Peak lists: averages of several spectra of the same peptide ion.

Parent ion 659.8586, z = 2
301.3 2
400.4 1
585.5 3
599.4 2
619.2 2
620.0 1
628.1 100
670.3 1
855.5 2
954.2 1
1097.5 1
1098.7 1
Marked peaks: 301.3 -> b1 +[+229.1629]-A, 400.4 -> b2 +V, 599.4 -> b4 +AQ
Putative IDs:
- [+229.1629]-AVAQAM[+15.9949]AGAQR, 90%
PTMs: a TMT 6/10/11-plex tag on the N-terminus and oxidation on M6; Explained intensity: 4%; Bond coverage: 3 of 10; Order not shown by the fragments: A3-Q4, A5-R11

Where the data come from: Organism(s): Zea mays. Fragmented using CID. Fragment m/z values are accurate only to about 0.5.